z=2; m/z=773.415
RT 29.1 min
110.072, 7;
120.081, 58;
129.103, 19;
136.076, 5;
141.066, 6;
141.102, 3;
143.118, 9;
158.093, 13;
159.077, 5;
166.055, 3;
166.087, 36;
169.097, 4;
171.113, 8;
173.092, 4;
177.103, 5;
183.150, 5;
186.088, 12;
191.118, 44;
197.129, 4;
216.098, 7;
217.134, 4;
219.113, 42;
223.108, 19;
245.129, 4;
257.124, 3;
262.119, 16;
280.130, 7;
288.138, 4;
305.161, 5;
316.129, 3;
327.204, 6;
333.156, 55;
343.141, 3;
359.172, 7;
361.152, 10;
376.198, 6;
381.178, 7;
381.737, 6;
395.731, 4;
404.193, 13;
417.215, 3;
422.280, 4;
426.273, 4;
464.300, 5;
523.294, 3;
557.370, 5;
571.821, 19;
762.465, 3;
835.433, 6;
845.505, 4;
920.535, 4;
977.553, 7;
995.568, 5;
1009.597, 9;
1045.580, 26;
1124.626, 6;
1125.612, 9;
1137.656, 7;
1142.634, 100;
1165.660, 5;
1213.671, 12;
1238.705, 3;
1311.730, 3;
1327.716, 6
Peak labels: y12 = 1142.634, Imm-F = 120.081, b3 = 333.156, a2 = 191.118, b2 = 219.113, y1 = 166.087, y11 = 1045.580, y2 = 223.108, y12++ = 571.821, y3-H2O = 262.119, NA-CO internal = 158.093, b4 = 404.193, y13 = 1213.671, NA internal = 186.088, GI-CO internal = 143.118, y12-NH3 = 1125.612, GI internal = 171.113, a12 = 1137.656, y4 = 381.178, y3 = 280.130, TGG internal = 216.098, a4 = 376.198, y14 = 1327.716, TG-H2O internal = 141.066, y12-H2O = 1124.626, TG internal = 159.077, PPIR internal = 464.300, a3 = 305.161, b12 = 1165.660, AT internal = 173.092, AP internal = 169.097, y11++ = 523.294, b3-NH3 = 316.129, AP-CO internal = 141.102
What it could be:
#1 AFNAPPIRGIGATGGF [99%]
Share of listed intensity explained: 78%
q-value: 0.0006
Protein: Multidrug efflux system protein (NITMOv2_0025, A0A0K2G6J6)
Location: 662-677
Taxon: Nitrospira moscoviensis
Measured neutral mass: 1544.815 Da

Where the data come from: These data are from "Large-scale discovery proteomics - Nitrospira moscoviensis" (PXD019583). Source organism: Nitrospira moscoviensis. Conditions of this sample: strain: M-1; genome: NZ_CP011801.1; material: cells; medium: NOB mineral salts medium with nitrite; setting: membrane bioreactor, steady state; extract: membrane protein fraction (DDM solubilised). Proteolysis: chymotrypsin. Mass spectrometer: Q Exactive.